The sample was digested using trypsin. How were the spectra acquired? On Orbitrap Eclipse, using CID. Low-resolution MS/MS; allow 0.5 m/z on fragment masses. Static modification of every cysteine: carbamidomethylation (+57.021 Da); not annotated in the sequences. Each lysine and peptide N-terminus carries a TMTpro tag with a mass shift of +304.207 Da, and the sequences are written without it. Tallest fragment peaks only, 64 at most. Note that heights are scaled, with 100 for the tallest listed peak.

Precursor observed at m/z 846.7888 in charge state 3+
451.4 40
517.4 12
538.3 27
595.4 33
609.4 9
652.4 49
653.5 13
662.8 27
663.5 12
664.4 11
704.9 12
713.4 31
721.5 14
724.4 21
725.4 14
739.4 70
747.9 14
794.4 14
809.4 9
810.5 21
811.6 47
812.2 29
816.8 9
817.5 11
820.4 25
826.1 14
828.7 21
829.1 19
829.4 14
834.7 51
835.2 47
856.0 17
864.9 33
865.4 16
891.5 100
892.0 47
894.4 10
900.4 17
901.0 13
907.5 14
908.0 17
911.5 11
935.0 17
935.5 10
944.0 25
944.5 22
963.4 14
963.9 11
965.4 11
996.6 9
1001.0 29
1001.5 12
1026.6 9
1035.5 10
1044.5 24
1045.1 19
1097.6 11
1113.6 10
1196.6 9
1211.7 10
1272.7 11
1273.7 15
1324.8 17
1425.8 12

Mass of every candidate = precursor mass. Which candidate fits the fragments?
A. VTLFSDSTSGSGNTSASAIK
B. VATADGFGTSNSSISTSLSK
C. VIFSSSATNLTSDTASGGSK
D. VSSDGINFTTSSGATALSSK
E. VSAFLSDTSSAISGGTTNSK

C, peptide VIFSSSATNLTSDTASGGSK.

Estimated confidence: 0.99
Fragment assignments: 451.4 is y1 | 517.4 is b2 | 538.3 is y2 | 595.4 is y3 | 652.4 is y4 | 653.5 is y4 13C | 662.8 is b10 2+ | 713.4 is b11 2+ | 721.5 is y12 2+ or y5-H2O | 739.4 is y5 | 747.9 is b12-H2O 2+ | 810.5 is y6 | 856.0 is b14-H2O 2+ | 864.9 is b14 2+ | 891.5 is b15-H2O 2+ | 894.4 is y16 2+ or y7-NH3 | 900.4 is b15 2+ | 907.5 is b6-H2O | 911.5 is y7 | 935.0 is b16-H2O 2+ | 944.0 is b16 2+ | 996.6 is b7 | 1001.0 is b18 2+ | 1026.6 is y8 | 1035.5 is b19-H2O 2+ | 1044.5 is b19 2+ | 1097.6 is b8 | 1113.6 is y9 | 1211.7 is b9 | 1324.8 is b10 | 1425.8 is b11